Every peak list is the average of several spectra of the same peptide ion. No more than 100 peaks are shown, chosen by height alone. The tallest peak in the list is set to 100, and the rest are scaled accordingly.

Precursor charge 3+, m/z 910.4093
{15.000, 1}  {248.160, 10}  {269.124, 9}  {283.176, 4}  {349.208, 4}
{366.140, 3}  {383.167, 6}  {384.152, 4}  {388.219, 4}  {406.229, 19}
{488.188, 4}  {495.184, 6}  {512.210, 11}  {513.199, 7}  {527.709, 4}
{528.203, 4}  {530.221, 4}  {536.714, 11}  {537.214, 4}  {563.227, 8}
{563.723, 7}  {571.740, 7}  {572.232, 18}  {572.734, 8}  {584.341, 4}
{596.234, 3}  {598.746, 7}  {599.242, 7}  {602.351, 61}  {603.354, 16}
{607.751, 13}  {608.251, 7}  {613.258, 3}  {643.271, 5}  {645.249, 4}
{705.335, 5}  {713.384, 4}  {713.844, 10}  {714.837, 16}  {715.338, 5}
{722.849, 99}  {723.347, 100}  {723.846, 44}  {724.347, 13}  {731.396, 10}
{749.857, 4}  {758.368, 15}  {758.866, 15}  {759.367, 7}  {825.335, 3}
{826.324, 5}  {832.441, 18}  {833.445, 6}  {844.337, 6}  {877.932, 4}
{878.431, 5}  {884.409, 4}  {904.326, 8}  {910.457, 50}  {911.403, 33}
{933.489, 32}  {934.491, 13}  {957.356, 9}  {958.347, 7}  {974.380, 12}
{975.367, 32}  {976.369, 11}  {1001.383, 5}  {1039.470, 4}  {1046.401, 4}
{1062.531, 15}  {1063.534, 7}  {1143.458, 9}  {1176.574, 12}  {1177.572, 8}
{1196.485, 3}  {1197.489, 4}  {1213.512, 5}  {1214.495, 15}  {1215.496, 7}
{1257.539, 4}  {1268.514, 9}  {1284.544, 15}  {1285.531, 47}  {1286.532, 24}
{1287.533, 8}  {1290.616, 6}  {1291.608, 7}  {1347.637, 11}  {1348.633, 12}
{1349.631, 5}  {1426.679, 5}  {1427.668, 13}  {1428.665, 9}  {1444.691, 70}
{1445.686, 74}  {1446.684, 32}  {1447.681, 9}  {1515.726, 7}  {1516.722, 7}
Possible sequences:
1) GDDNKN(+0.98)SGDAPAAAPGNNETTEPVGTTK [90%]
2) GDDN(+0.98)KNSGDAPAAAPGNNETTEPVGTTK [10%]
Positional isomers that this scan does not fully resolve.
Formula: C109H173N33O49 | Bonds covered: 19 of 27 | Organism: Escherichia coli
Labelled peaks, assuming the first: y2 (248.16) | internal PGN (269.12) | y3 (349.21) | internal PGNN (383.17) | y4-H2O (388.22) | y4 (406.23) | b10 2+ (488.19) | b5-H2O (512.21) | b5-NH3 (513.20) | b11-H2O 2+ (527.71) | b11-NH3 2+ (528.20) | b5 (530.22) | b11 2+ (536.71) | b11 2+ M+1 (537.21) | b12-H2O 2+ (563.23) | b12-H2O 2+ M+1 (563.72) | b12 2+ (572.23) | b12 2+ M+1 (572.73) | y6-H2O (584.34) | b13-H2O 2+ (598.75) | b13-H2O 2+ M+1 (599.24) | y6 (602.35) | y6 M+1 (603.35) | b13 2+ (607.75) | b13 2+ M+1 (608.25) | internal PGNNET (613.26) | b14 2+ (643.27) | b6 (645.25) | y7-H2O (713.38) | y14-H2O 2+ (713.84) | y14 2+ (722.85) | y14 2+ M+1 (723.35) | y14 2+ M+2 (723.85) | y14 2+ M+3 (724.35) | y7 (731.40) | y15-NH3 2+ (749.86) | y15 2+ (758.37) | y15 2+ M+1 (758.87) | y15 2+ M+2 (759.37) | y8 (832.44) | y8 M+1 (833.45) | y18 2+ (877.93) | y18 2+ M+1 (878.43) | b9 (904.33) | y9 (933.49) | y9 M+1 (934.49) | b10-H2O (957.36) | b10-NH3 (958.35) | b10 (975.37) | b10 M+1 (976.37) | y10 (1062.53) | y10 M+1 (1063.53) | b12 (1143.46) | y11 (1176.57) | y11 M+1 (1177.57) | b13-H2O (1196.49) | b13-H2O M+1 (1197.49) | b13 (1214.50) | b13 M+1 (1215.50) | a14 (1257.54) | b14-NH3 (1268.51) | b14 (1285.53) | b14 M+1 (1286.53) | b14 M+2 (1287.53) | y12 (1290.62) | y12 M+1 (1291.61) | y13 (1347.64) | y13 M+1 (1348.63) | y13 M+2 (1349.63) | y14-H2O (1426.68) | y14-NH3 (1427.67) | y14-NH3 M+1 (1428.67) | y14 (1444.69) | y14 M+1 (1445.69) | y14 M+2 (1446.68) | y14 M+3 (1447.68) | y15 (1515.73) | y15 M+1 (1516.72)

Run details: The sample derives from Escherichia coli. Ions fragmented via HCD.